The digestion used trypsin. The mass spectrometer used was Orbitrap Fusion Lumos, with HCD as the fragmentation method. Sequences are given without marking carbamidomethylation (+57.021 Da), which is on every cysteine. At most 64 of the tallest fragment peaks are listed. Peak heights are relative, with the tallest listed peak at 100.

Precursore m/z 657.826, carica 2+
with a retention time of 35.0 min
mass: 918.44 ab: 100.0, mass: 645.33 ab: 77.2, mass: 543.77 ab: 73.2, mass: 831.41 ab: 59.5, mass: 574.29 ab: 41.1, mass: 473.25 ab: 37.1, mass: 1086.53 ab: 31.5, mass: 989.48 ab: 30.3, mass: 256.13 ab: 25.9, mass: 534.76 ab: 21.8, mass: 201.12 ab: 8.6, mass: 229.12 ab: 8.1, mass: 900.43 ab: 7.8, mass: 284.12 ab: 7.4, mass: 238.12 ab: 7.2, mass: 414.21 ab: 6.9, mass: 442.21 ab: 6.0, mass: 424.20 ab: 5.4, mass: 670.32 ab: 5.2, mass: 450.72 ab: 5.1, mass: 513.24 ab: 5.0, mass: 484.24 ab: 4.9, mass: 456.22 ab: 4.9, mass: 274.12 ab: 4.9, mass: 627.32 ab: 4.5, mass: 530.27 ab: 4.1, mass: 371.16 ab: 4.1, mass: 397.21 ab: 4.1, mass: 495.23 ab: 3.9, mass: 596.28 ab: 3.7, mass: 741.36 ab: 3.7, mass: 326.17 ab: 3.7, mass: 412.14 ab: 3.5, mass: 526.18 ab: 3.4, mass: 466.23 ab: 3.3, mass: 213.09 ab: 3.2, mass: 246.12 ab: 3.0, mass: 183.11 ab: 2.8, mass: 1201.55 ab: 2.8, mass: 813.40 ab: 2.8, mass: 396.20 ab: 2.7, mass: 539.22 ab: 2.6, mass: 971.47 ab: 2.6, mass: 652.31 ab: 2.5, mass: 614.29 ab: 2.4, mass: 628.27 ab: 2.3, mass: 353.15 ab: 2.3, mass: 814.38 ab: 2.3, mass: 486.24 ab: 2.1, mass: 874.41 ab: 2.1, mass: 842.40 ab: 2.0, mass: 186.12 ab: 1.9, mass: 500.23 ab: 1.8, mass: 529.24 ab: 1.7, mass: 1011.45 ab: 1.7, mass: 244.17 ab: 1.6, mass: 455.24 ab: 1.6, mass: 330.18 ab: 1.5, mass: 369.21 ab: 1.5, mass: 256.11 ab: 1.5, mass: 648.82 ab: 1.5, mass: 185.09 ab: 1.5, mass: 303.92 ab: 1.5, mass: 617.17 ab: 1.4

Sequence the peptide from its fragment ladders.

The precursor's neutral mass is 1313.637 Da, given m/z 657.826 and charge 2+.

y fragments, read from the C-terminus, starting with one water and one proton (19.018):
y 473.25: +454.23 = a gap, not read here
y 574.29: +101.04 = T
y 645.33: +71.04 = A
y 831.41: +186.08 = W
y 918.44: +87.03 = S
y 989.48: +71.04 = A
y 1086.53: +97.05 = P
y 1201.55: +115.02 = D
The whole peptide (MH+) lies 113.09 above the last y ion, matching L/I

In the b series, reading runs from the N-terminus and begins at a proton (1.007):
b2 229.12: +228.11 = a mass that would fit D + L/I, or E + V, or M + P
b3 326.17: +97.05 = P
b4 397.21: +71.04 = A
b5 484.24: +87.03 = S
b6 670.32: +186.08 = W
b7 741.36: +71.04 = A
b8 842.40: +101.04 = T
The whole peptide (MH+ - H2O) lies 454.23 above the last b ion, matching a gap, not read here

Partial sequence: LDPASWAT(454.23 Da). Each L may be isoleucine.

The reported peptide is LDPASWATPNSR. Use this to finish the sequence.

PNSR accounts for the 454.23 gap (calc. 454.229).
Total: 1313.636 Da calculated, 1313.637 Da from the precursor.

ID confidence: 99%
Ion assignments: 185.09 = int DP-CO, 201.12 = a_2, 213.09 = int DP, 229.12 = b_2, 238.12 = int PAS-H2O, 246.12 = int SW-CO, 256.13 = int PAS, 274.12 = int SW, 284.12 = int DPA, 326.17 = b_3, 369.21 = a_4, 371.16 = int DPAS, 397.21 = b_4, 442.21 = int PASW, 450.72 = y_8-H2O^2, 455.24 = y_4-H2O, 456.22 = y_4-NH3, 466.23 = b_5-H2O, 473.25 = y_4, 484.24 = b_5, 486.24 = y_9-H2O^2, 513.24 = int PASWA, 534.76 = y_10-H2O^2, 543.77 = y_10^2, 574.29 = y_5, 614.29 = int PASWAT, 627.32 = y_6-H2O, 645.33 = y_6, 648.82 = precursor-H2O^2, 652.31 = b_6-H2O, 670.32 = b_6, 741.36 = b_7, 813.40 = y_7-H2O, 814.38 = y_7-NH3, 831.41 = y_7, 842.40 = b_8, 900.43 = y_8-H2O, 918.44 = y_8, 971.47 = y_9-H2O, 989.48 = y_9, 1086.53 = y_10, 1201.55 = y_11